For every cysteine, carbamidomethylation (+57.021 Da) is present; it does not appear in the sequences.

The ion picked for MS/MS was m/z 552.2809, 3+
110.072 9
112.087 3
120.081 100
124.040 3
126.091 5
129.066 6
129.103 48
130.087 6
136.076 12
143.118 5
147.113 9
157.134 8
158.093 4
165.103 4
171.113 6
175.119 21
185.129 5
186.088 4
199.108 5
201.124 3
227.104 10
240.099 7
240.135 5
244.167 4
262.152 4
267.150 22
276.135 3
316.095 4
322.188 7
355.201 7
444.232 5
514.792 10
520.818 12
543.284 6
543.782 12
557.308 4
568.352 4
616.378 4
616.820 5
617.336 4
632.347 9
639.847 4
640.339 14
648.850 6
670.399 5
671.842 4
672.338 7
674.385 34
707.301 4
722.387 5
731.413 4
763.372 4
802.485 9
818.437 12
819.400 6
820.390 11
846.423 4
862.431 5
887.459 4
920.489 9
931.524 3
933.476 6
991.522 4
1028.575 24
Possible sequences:
1. FFQGM[+15.9949]PEKPTTTVR, probable
Monoisotopic mass: 1653.8185 Da | Matched intensity: 47% | Bond coverage: 6 of 13 | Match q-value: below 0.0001 | Protein match: DNA mismatch repair protein Msh2 (MSH2, P43246) | Position in protein: 22-35 | Neutral mass: 1653.821 Da
Matched peaks:
110.072 9 unassigned
112.087 3 Imm-R-NH3
120.081 100 Imm-F
124.040 3 unassigned
126.091 5 unassigned
129.066 6 unassigned
129.103 48 unassigned
130.087 6 unassigned
136.076 12 unassigned
143.118 5 unassigned
147.113 9 unassigned
157.134 8 unassigned
158.093 4 y1-NH3
165.103 4 unassigned
171.113 6 internal PT-CO
175.119 21 y1
185.129 5 unassigned
186.088 4 internal QG
199.108 5 internal PT
201.124 3 internal TV
227.104 10 internal PE
240.099 7 unassigned
240.135 5 unassigned
244.167 4 unassigned
262.152 4 unassigned
267.150 22 a2
276.135 3 internal FQ
316.095 4 unassigned
322.188 7 unassigned
355.201 7 internal PEK
444.232 5 unassigned
514.792 10 y9^2
520.818 12 unassigned
543.284 6 unassigned
543.782 12 unassigned
557.308 4 unassigned
568.352 4 unassigned
616.378 4 unassigned
616.820 5 y11^2
617.336 4 unassigned
632.347 9 unassigned
639.847 4 unassigned
640.339 14 unassigned
648.850 6 unassigned
670.399 5 unassigned
671.842 4 y12-H2O^2
672.338 7 y12-NH3^2
674.385 34 y6
707.301 4 unassigned
722.387 5 unassigned
731.413 4 unassigned
763.372 4 unassigned
802.485 9 y7
818.437 12 unassigned
819.400 6 unassigned
820.390 11 unassigned
846.423 4 unassigned
862.431 5 unassigned
887.459 4 unassigned
920.489 9 unassigned
931.524 3 y8
933.476 6 unassigned
991.522 4 unassigned
1028.575 24 y9

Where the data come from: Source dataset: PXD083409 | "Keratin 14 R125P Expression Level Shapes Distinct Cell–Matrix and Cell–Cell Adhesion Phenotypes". organism=Homo sapiens. The sample: material: integrin adhesion complexes from keratinocytes; time: 72 h culture; extract: DTBP-crosslinked integrin adhesion complex isolation, in-gel trypsin digestion. Protein cleavage by trypsin. Data were collected on Q Exactive HF.